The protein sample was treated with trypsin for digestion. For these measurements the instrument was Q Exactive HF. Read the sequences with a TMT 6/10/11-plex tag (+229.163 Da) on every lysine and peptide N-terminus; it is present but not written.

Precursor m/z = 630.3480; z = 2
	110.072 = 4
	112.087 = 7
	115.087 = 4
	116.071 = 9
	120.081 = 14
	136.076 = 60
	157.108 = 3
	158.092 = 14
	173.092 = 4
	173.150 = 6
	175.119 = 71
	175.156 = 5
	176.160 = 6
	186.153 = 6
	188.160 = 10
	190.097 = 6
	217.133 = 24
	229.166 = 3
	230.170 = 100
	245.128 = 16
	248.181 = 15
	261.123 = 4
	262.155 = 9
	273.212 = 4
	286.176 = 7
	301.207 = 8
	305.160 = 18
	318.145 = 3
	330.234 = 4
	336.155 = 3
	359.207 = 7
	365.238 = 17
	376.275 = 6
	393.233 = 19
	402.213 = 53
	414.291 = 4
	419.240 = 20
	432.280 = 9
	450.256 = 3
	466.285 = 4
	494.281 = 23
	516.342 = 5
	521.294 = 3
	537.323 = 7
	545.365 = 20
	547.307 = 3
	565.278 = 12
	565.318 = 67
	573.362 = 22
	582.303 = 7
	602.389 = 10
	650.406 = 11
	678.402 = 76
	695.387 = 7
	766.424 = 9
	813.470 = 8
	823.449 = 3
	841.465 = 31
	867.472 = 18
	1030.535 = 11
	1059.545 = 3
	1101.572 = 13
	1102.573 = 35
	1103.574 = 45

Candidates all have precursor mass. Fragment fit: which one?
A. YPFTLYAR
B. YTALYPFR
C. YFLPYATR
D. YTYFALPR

B fits best. The b and y ion matches total 3 for A, 11 for B, 3 for C and 5 for D.

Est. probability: 0.99
Matched peaks:
112.087	immonium R-NH3
120.081	immonium F
136.076	immonium Y
157.108	y1-H2O
158.092	y1-NH3
173.092	int. TA
175.119	y1
217.133	int. PF-CO
230.170	whole tag
245.128	int. PF
261.123	int. YP
286.176	int. TAL
305.160	y2-NH3
365.238	a1
393.233	b1
402.213	y3-NH3
419.240	y3
466.285	a2
494.281	b2
537.323	a3
547.307	b3-H2O
565.278	y4-NH3
565.318	b3
582.303	y4
650.406	a4
678.402	b4
695.387	y5
766.424	y6
813.470	a5
823.449	b5-H2O
841.465	b5
867.472	y7